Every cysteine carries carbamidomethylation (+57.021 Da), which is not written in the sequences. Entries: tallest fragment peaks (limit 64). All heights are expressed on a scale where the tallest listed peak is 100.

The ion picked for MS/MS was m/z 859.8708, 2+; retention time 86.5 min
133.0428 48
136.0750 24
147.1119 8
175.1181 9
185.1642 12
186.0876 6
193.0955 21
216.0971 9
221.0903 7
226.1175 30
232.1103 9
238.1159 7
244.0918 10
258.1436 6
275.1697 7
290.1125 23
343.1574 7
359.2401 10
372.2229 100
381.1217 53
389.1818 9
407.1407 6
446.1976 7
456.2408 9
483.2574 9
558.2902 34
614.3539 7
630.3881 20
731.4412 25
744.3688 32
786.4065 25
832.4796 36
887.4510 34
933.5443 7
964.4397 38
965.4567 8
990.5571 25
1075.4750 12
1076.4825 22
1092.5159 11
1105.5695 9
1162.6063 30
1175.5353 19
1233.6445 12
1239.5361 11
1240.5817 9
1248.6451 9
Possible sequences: {"GYCVM(ox)QGYWGEPQK": "high, 99%"}
Modified residues: oxidation on M5 | Theoretical neutral mass: 1717.7229 Da | Mass error: +2.4 ppm | Share of listed intensity explained: 55% | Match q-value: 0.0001
Assigned peaks:
133.0428 48 C(cam) immonium
136.0750 24 Y immonium
147.1119 8 y1
175.1181 9 unassigned
185.1642 12 unassigned
186.0876 6 QG internal
193.0955 21 a2
216.0971 9 unassigned
221.0903 7 b2
226.1175 30 PQ internal
232.1103 9 unassigned
238.1159 7 unassigned
244.0918 10 unassigned
258.1436 6 y2-NH3
275.1697 7 y2
290.1125 23 unassigned
343.1574 7 unassigned
359.2401 10 unassigned
372.2229 100 y3
381.1217 53 b3
389.1818 9 unassigned
407.1407 6 CVM(ox) internal
446.1976 7 unassigned
456.2408 9 unassigned
483.2574 9 y4-H2O
558.2902 34 y5
614.3539 7 unassigned
630.3881 20 unassigned
731.4412 25 unassigned
744.3688 32 y6
786.4065 25 unassigned
832.4796 36 unassigned
887.4510 34 unassigned
933.5443 7 unassigned
964.4397 38 y8
965.4567 8 unassigned
990.5571 25 unassigned
1075.4750 12 y9-NH3
1076.4825 22 unassigned
1092.5159 11 y9
1105.5695 9 unassigned
1162.6063 30 unassigned
1175.5353 19 y10-CH4SO
1233.6445 12 unassigned
1239.5361 11 y10
1240.5817 9 unassigned
1248.6451 9 unassigned

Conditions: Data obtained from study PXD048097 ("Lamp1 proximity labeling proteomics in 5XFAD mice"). The sample was obtained from Mus musculus. The digest was prepared with trypsin. Fragmentation: HCD; instrument: Q Exactive.